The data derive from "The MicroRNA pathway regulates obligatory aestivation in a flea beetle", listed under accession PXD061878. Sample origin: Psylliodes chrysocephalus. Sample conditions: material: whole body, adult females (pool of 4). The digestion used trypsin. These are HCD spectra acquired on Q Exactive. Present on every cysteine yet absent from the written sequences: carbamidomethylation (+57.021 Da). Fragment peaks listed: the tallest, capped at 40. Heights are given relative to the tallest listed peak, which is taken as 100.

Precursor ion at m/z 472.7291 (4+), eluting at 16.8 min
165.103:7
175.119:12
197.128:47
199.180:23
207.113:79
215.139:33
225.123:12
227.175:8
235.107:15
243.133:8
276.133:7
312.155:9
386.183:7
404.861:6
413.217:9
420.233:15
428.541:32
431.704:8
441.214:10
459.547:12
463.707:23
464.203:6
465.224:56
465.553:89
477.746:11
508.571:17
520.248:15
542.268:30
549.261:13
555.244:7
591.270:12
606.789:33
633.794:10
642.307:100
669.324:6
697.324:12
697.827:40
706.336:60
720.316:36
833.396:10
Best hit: ELSFQAEEDRKNHER - 99%
PTMs: none
Explained intensity: 58%
Backbone bonds with an ion: 9 of 14
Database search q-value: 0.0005
Protein match: Myosin heavy chain, muscle (PSYICH_LOCUS1747, A0A9P0CBR1)
Location: 1846-1860
Neutral mass: 1886.887 Da
Residues the ladder does not order: E1-L2, R10-E14
Matched peaks: 642.307 [y10^2] | 207.113 [SF-CO internal] | 706.336 [y11^2] | 697.827 [y11-NH3^2] | 215.139 [a2] | 606.789 [y9^2] | 428.541 [y10^3] | 542.268 [y8^2] | 520.248 [y12^3] | 420.233 [y6^2] | 235.107 [SF internal] | 549.261 [y13^3] | 175.119 [y1] | 225.123 [b2-H2O] | 697.324 [y11-H2O^2] | 477.746 [y7^2] | 633.794 [y10-NH3^2] | 312.155 [b3-H2O] | 243.133 [b2] | 276.133 [FQ internal] | 404.861 [y9^3]